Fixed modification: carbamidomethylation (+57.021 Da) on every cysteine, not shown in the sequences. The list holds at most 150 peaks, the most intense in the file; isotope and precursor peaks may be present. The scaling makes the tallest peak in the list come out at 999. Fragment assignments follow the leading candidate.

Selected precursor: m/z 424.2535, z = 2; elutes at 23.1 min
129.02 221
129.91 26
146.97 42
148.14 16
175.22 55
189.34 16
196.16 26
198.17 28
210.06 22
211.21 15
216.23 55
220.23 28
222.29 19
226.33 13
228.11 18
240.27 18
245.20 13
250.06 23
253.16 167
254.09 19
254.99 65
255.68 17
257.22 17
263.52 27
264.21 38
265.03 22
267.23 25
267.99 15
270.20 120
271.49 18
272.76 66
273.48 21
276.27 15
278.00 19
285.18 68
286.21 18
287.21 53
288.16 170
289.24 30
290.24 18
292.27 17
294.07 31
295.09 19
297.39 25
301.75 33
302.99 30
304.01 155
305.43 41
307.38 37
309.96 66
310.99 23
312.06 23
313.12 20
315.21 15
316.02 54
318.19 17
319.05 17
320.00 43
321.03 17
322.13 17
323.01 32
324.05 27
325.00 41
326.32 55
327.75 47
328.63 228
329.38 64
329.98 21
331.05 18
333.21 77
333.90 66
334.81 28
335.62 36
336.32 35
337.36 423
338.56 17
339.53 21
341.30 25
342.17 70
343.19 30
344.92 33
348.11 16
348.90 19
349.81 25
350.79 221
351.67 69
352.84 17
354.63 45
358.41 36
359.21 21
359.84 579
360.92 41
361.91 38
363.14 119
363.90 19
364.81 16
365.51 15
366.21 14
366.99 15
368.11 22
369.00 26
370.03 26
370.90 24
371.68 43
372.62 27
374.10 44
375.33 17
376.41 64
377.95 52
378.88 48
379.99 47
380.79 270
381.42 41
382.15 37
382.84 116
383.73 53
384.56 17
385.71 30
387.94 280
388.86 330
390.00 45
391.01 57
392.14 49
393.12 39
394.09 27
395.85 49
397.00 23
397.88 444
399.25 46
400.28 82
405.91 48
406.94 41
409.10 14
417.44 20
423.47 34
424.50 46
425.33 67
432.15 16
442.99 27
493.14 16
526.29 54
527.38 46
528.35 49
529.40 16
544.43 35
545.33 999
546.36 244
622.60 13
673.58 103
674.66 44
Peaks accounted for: 304.01 = y2, 545.33 = y4, 673.58 = y5, 337.36 = y5^2, 380.79 = y6^2, 544.43 = b5, 350.79 = b6^2, 400.28 = y3-NH3, 285.18 = b3-H2O, 546.36 = y4 isotope, 674.66 = y5 isotope
Putative IDs:
1. SSKKLRE (confidence 0.99)
Elemental formula: C35H66N12O12
Theoretical neutral mass: 846.4923 Da
Error: +0.2 ppm
Order not shown by the fragments: K4-L5

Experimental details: The sample was prepared from Schizosaccharomyces pombe OY26. The sample: strain: oy26; material: whole cell lysate; extract: in-gel digest with GluC. The sample was digested using Glu-C. Instrument used: LTQ Orbitrap Elite. Fragmentation used: CID. Fragment tolerance: 0.5 m/z.